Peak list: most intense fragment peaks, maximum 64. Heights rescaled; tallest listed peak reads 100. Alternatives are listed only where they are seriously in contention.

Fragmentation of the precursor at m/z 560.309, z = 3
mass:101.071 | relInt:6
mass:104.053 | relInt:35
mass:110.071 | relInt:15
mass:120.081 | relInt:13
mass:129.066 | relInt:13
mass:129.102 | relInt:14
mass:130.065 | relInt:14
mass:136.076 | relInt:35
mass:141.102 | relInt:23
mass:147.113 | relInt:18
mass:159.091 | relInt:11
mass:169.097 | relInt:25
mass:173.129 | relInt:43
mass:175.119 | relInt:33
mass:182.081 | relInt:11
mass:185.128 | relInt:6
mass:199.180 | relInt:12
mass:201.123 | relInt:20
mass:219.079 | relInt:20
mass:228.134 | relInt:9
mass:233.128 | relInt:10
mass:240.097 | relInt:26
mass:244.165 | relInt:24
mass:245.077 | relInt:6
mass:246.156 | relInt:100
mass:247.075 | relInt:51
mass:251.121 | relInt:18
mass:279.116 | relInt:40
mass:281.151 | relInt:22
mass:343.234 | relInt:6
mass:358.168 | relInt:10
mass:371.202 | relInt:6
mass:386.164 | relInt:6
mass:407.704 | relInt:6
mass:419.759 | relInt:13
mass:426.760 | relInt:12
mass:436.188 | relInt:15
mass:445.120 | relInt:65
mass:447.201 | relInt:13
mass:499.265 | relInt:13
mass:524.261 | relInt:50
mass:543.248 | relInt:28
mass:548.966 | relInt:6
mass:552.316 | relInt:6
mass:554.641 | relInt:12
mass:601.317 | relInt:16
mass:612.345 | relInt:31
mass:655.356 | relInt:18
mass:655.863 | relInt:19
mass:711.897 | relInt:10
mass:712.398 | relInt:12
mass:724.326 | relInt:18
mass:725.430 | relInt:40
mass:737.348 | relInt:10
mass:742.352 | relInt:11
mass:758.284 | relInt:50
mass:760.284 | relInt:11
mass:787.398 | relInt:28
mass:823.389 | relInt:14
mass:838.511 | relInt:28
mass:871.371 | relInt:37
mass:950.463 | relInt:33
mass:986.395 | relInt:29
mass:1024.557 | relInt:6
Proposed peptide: QQLDEQVLLLQHSK
Match probability: 99%
Competing matches: none
PTMs: none | Calculated monoisotopic mass: 1677.9050 Da | Intensity explained: 22% | Order taken from the database: D4-V7, H12-S13
Ion assignments: 725.430 y(6); 612.345 y(5); 838.511 y(7); 240.097 b(2)-NH3; 655.863 y(11)²⁺ M+1; 147.113 y(1); 724.326 b(6)-H2O; 655.356 y(11)²⁺; 110.071 Imm-H; 129.102 y(1)-H2O; 823.389 b(7)-H2O; 419.759 y(7)²⁺; 499.265 y(4); 712.398 y(12)²⁺ M+1; 711.897 y(12)²⁺; 101.071 a(1); 371.202 y(3)

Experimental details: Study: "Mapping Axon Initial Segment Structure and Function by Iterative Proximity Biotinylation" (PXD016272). Source organism: Rattus norvegicus. Proteolysis: trypsin. Frag. method: HCD.